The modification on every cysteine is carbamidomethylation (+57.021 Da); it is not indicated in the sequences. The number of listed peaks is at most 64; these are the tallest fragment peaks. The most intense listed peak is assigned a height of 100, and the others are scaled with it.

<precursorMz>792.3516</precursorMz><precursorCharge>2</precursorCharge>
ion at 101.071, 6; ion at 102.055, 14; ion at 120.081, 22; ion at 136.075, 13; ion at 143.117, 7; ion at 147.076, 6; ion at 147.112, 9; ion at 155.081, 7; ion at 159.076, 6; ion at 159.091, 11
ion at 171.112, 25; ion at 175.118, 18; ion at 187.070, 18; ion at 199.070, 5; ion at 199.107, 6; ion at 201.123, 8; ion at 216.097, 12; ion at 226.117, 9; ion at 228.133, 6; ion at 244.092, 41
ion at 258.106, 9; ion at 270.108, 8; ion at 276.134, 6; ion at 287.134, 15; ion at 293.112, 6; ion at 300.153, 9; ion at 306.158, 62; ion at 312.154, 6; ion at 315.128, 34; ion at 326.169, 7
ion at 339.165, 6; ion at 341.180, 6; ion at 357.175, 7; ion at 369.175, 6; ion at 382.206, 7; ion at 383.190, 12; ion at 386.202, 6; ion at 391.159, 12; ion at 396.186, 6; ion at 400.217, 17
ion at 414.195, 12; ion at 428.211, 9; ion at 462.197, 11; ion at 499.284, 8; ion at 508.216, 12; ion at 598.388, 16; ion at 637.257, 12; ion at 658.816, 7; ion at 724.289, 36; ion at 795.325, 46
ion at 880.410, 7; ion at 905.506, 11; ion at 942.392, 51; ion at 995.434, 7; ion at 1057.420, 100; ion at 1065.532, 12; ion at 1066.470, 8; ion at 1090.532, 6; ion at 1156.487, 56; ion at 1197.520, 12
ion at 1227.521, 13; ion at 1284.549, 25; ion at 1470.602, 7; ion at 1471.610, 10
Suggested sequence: IGEGAVDFASESDMR
Assignment confidence: firm, 99%
PTMs: none
Molecular formula: C65H102N18O26S
Explained intensity: 69%
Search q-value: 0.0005
Protein: Serine-arginine protein 55-like (LOC116306158, A0A6P8IXE9)
Residues: 148-162
Neutral mass: 1582.689 Da
Residues whose order the peaks leave open: S12-D13
Ions assigned: 102.055 [imm E] | 120.081 [imm F] | 143.117 [a2] | 159.076 [internal AS] | 171.112 [b2] | 175.118 [y1] | 187.070 [internal GE] | 228.133 [internal GAV] | 244.092 [internal GEG] | 258.106 [internal EGA] | 300.153 [b3] | 306.158 [y2] | 315.128 [internal GEGA] | 339.165 [b4-18] | 357.175 [b4] | 400.217 [a5] | 428.211 [b5] | 508.216 [y4] | 637.257 [y5] | 724.289 [y6] | 795.325 [y7] | 942.392 [y8] | 1057.420 [y9] | 1156.487 [y10] | 1227.521 [y11] | 1284.549 [y12] | 1470.602 [y14] | 1471.610 [y14 13C]

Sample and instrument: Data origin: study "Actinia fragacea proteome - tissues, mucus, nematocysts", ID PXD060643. The sample was sourced from Actinia fragacea. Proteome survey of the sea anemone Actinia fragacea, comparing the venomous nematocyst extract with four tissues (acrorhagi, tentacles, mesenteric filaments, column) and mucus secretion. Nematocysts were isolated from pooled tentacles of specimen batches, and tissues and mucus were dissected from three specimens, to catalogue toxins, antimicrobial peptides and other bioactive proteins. Sample details: extract: SDT buffer protein extract, trypsin digest. Protease: trypsin. The measurements used Q Exactive HF as the mass spectrometer and HCD for fragmentation.